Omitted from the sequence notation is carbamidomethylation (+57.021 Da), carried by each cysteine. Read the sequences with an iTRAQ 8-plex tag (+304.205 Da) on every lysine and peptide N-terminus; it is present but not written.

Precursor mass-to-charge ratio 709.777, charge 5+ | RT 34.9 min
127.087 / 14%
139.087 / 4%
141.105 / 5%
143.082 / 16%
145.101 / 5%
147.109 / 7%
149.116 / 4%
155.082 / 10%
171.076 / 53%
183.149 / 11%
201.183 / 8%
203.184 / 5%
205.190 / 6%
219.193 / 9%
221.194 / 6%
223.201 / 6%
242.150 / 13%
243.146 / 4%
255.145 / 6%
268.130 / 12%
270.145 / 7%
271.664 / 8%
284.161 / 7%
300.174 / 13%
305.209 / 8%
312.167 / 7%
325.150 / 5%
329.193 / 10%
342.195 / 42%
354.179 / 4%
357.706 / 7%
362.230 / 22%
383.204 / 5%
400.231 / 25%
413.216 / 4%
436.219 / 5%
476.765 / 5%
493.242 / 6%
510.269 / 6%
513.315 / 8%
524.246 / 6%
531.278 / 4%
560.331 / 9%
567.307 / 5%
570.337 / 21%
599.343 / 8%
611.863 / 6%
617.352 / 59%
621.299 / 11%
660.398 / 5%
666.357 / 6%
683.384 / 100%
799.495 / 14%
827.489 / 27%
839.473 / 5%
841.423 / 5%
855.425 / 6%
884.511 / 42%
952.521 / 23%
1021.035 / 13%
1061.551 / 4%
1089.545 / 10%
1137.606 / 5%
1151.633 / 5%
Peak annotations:
- y7, 683.384
- b4, 617.352
- int(P(ox)G), 171.076
- y7 2+, 342.195
- b7, 884.511
- b6, 827.489
- y4, 400.231
- y10, 952.521
- b1, 362.230
- y6, 570.337
- int(P(ox)G-CO), 143.082
- int(GP-CO), 127.087
- a6, 799.495
- int(GIA), 242.150
- y19 2+, 1021.035
- int(GPP(ox)), 268.130
- y3, 329.193
- int(GP), 155.082
- b3, 560.331
- y5, 513.315
- b4-H2O, 599.343
- int(P(ox)GV), 270.145
- int(P(ox)GI), 284.161
- y3-NH3, 312.167
- y2-NH3, 255.145
- y7-NH3, 666.357
- int(PP(ox)GPAG), 493.242
- int(P(ox)GPAGQ), 524.246
- b10, 1151.633
- y9, 839.473
- int(GPP(ox)G), 325.150
- y13, 1137.606
- y4-NH3, 383.204
- int(PP(ox)GPA), 436.219
- y10 2+, 476.765
- int(PAGQ), 354.179
Matches:
1. GPTGPIGPP(ox)GPAGQP(ox)GDKGEGGAP(ox)GVP(ox)GIAGPR	65%
Observed mass: 3543.849 Da

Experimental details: The biological material was derived from Capra hircus. Recorded for this sample: strain: Anhui white goat; material: ovary; itraq mix: prepubertal and pubertal ovaries. The protease used was trypsin. MS/MS acquired on Q Exactive HF.